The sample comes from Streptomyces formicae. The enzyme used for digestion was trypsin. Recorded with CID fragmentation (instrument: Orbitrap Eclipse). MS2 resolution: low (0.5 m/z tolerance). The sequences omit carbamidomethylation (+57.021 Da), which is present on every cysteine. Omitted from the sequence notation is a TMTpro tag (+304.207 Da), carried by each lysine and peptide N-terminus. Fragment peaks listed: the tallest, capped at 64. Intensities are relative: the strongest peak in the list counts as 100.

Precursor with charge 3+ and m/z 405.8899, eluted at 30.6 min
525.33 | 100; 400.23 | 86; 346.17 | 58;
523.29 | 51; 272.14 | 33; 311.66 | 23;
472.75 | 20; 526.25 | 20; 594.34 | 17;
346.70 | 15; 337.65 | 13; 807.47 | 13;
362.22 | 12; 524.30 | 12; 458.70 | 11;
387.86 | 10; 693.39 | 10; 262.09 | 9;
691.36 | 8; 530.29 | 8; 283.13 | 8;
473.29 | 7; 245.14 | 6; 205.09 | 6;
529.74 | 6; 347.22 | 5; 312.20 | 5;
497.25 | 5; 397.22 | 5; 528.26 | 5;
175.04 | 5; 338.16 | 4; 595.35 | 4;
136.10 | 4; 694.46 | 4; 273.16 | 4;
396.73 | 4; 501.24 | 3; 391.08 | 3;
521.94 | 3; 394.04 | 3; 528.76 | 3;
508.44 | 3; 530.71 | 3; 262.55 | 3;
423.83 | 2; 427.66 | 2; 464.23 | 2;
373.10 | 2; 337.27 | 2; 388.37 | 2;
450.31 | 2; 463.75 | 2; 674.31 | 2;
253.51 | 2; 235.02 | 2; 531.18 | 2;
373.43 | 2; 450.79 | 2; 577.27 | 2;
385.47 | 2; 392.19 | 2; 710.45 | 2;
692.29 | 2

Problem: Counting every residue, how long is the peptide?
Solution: 8 residues in total.

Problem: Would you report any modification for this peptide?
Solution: Nope.

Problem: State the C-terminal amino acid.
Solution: Arginine, i.e. R.

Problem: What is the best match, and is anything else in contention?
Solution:
* GYPANHPR: 99%

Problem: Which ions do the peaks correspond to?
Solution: 136.10 [Imm-Y], 175.04 [y(1)], 262.09 [y(4)++], 272.14 [y(2)], 311.66 [b(3)++], 346.17 [y(6)++], 362.22 [b(1)], 400.23 [prec-H2O+++], 472.75 [b(6)++], 523.29 [y(4)], 524.30 [y(4) 13C], 525.33 [b(2)], 526.25 [b(2) 13C], 594.34 [y(5) or a(3)], 691.36 [y(6)], 692.29 [y(6) 13C], 693.39 [b(4)], 694.46 [b(4) 13C], 807.47 [b(5)]

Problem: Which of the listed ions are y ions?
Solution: y1, y2, y4 and y6.